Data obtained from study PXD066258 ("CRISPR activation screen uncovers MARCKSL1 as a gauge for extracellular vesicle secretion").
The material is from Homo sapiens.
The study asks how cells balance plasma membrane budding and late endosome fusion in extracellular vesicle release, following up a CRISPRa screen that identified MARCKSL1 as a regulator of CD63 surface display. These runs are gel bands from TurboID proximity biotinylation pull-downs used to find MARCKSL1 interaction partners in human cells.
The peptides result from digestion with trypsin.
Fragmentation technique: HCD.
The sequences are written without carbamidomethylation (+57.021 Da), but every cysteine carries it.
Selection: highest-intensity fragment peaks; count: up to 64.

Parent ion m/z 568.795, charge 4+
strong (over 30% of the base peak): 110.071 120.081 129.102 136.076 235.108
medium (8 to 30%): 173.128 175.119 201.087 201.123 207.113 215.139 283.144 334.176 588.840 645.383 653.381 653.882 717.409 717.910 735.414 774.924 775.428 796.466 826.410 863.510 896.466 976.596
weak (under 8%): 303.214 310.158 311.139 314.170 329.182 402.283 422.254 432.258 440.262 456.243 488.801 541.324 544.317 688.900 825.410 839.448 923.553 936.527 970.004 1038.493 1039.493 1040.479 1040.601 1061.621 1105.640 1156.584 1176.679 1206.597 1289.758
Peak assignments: y1 at 175.12 | y2 at 303.21 | y3 at 402.28 | y6 at 735.41 | y7 at 863.51 | y7 2+ at 432.26 | y8 at 976.60 | y8 2+ at 488.80 | y9 at 1105.64 | y10 at 1176.68 | y10 2+ at 588.84 | y11 at 1289.76 | y11 2+ at 645.38 | y12 2+ at 688.90 | y13 2+ at 717.41 | y14 2+ at 774.92 | y15 2+ at 839.45 | y16 2+ at 896.47 | y17 2+ at 970.00 | b2 at 235.11 | b3 at 334.18 | y9-H2O 2+ at 544.32 | a2 at 207.11 | internal-SL-CO at 173.13 | internal-AE at 201.09 | internal-SL at 201.12 | internal-LAE at 314.17 | internal-GSLA at 329.18 | imm F at 120.08 | imm Y at 136.08 | y13 2+ isotope at 717.91 | y14 2+ isotope at 775.43
Plausible peptides:
  YAVFNEDGSLAELKGFEVKR [0.99]
Molecular formula: C103H158N26O32
Monoisotopic mass: 2271.1535 Da
Matched intensity: 70%
Bond coverage: 16 of 19
Source protein: DNA polymerase epsilon catalytic subunit A (POLE, Q07864)
Species: Homo sapiens
Measured neutral mass: 2271.151 Da
Order taken from the database: Y1-A2, G15-E17